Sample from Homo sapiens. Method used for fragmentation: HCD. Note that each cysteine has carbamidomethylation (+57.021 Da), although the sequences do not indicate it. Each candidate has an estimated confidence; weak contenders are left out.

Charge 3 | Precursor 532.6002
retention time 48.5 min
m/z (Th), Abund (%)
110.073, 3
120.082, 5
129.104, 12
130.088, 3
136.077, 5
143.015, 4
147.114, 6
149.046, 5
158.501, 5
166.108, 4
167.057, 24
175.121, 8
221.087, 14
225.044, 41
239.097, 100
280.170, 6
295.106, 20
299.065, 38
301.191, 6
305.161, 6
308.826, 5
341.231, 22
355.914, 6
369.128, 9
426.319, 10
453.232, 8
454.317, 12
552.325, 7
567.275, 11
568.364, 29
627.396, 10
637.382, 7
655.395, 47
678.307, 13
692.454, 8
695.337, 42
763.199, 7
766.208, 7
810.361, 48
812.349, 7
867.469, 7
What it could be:
1. RALINSMDQNMFR (99%)
PTMs: none
Monoisotopic mass: 1594.7708 Da
Precursor error: +5.0 ppm
Matched intensity: 44%
Bonds covered: 9 of 12
From protein: Protein kinase C theta type (PRKCQ, Q04759)
Protein positions: 680-692
Protein's organism: Homo sapiens
What each peak is: y1 175.121, y3 453.232, y4 567.275, y5 695.337, y6 810.361, b3 341.231, b4 454.317, b5 568.364, b6 655.395, y2-NH3 305.161, y5-NH3 678.307, b6-H2O 637.382, a4 426.319, a6 627.396, Imm-F 120.082